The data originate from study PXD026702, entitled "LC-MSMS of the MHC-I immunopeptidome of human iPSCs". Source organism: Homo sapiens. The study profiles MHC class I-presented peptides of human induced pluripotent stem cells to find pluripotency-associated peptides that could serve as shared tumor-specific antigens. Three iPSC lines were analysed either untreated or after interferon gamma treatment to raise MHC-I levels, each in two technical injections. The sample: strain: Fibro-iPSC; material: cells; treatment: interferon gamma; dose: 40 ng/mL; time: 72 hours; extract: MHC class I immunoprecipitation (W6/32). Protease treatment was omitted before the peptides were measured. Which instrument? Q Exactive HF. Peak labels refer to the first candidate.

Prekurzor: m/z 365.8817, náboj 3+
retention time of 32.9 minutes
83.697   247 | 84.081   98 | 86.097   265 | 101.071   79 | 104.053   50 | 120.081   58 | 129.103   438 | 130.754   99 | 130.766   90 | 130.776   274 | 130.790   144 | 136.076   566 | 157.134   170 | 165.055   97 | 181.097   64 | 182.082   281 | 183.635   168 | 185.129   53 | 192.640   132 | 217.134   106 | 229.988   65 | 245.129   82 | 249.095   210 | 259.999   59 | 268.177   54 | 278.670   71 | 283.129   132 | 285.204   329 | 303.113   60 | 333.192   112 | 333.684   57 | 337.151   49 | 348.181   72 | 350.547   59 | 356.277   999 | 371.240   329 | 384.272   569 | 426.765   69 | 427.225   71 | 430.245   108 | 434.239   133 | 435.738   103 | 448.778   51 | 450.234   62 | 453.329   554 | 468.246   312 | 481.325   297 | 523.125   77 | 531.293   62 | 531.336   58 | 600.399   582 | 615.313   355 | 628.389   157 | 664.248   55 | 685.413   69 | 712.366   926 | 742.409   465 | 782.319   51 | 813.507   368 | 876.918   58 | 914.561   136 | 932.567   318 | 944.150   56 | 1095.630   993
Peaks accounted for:
m/z 182.082: y_1
m/z 283.129: y_2
m/z 468.246: y_4
m/z 615.313: y_5
m/z 712.366: y_6
m/z 285.204: b_2
m/z 384.272: b_3
m/z 192.640: b_3^2
m/z 481.325: b_4
m/z 628.389: b_5
m/z 685.413: b_6
m/z 813.507: b_7
m/z 914.561: b_8
m/z 450.234: y_4-18
m/z 268.177: b_2-17
m/z 183.635: b_3-18^2
m/z 448.778: b_8-18^2
m/z 356.277: a_3
m/z 453.329: a_4
m/z 600.399: a_5
m/z 1095.630: precursor
m/z 217.134: internal-PF-28
m/z 245.129: internal-PF
m/z 333.192: internal-FGK
m/z 430.245: internal-PFGK
m/z 434.239: internal-FGKT
m/z 531.293: internal-PFGKT
m/z 84.081: Imm-K-17
m/z 120.081: Imm-F
m/z 136.076: Imm-Y
Proposed peptide: RKVPFGKTY - 0.99
Precursor error: -0.4 ppm | Share of listed intensity explained: 66% | Bonds covered: 7 of 8 | Organism: Homo sapiens